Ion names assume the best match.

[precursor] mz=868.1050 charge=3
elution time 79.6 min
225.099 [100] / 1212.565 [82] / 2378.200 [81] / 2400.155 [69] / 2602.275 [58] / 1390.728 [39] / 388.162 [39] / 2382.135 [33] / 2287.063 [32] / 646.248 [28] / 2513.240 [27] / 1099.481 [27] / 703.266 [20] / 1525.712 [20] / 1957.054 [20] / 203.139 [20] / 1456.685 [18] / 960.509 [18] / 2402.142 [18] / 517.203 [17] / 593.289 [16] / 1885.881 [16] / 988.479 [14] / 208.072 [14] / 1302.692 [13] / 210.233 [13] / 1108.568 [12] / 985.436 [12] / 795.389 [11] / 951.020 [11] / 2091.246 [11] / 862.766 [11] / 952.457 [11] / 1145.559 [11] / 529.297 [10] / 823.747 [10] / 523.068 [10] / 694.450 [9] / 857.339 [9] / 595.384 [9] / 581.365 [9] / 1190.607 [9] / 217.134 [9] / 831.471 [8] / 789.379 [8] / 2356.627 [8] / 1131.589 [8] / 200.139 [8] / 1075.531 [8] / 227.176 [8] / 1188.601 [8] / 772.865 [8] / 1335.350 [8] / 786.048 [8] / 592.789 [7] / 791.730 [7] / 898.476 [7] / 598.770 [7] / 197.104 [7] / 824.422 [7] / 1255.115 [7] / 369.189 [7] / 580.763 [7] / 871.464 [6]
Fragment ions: 197.104: a2, 203.139: y2, 225.099: b2, 227.176: int LL, 388.162: b3, 517.203: b4, 646.248: b5, 703.266: b6, 831.471: y7, 857.339: b8, 960.509: y8, 985.436: b9, 1099.481: b10, 1212.565: b11, 1390.728: y12, 1456.685: b13, 1525.712: b14-H2O, 1885.881: b17, 1957.054: y18, 2287.063: b20, 2378.200: y21, 2382.135: b21-H2O, 2400.155: b21, 2513.240: b22, 2602.275: precursor
Top candidate: SHYEEGPGKNLPFSVENKWSLLA (prob. 99%)
Monoisotopic mass: 2601.2864 Da | Explained intensity: 68% | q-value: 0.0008 | Source protein: Cytochrome c oxidase subunit 7C, mitochondrial (COX7C, P15954) | Organism: Homo sapiens | Neutral mass: 2601.293 Da | Residues whose order the peaks leave open: S1-H2, P7-G8, P12-F13, S14-V15, K18-S20

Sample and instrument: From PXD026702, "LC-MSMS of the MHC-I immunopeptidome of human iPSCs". The sample was sourced from Homo sapiens. Prep note: protease digestion skipped. Mass spectrometer used: Q Exactive HF.